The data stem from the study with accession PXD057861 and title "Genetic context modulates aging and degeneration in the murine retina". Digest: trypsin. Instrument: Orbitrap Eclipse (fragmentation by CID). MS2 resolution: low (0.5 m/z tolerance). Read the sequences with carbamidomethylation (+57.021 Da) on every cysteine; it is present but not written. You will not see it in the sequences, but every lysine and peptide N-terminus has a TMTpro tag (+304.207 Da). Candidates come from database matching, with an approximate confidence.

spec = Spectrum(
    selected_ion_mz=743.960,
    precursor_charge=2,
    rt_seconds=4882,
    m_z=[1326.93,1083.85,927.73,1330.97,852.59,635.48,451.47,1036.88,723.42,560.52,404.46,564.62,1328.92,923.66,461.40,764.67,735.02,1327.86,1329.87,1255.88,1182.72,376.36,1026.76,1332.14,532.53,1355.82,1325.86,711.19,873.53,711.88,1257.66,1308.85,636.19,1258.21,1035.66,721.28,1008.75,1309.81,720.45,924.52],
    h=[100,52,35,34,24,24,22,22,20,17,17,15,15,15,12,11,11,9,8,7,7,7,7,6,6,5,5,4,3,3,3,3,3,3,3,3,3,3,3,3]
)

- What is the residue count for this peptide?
  Residues: 8.

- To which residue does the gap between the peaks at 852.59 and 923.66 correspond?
  The match is alanine (A): gap 71.07, residue mass 71.04.

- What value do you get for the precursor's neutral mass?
  1485.905 Da. Working: subtract the proton mass 1.00728 from the m/z, then multiply by 2.

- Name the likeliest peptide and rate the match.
  VGVYEALK
Reliability: confident, 99%
Runners-up: none in contention

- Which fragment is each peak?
  y1 +K at 451.47; y2 +L at 564.62; y3 +A at 635.48; y4 +E at 764.67; y5 +Y at 927.73; y6 +V at 1026.76; y7 +G at 1083.85; b1 +V at 404.46; b2 +G at 461.40; b3 +V at 560.52; b5 +YE at 852.59; b6 +A at 923.66; b7 +L at 1036.88; a1 at 376.36; a3 at 532.53; parent-H2O 2+ at 735.02; b6 isotope at 924.52

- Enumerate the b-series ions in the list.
  b1, b2, b3, b5, b6 and b7.

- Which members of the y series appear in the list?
  y1, y2, y3, y4, y5, y6 and y7.

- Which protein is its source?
  Malate dehydrogenase, cytoplasmic (Mdh1, P14152), residues 207 to 214.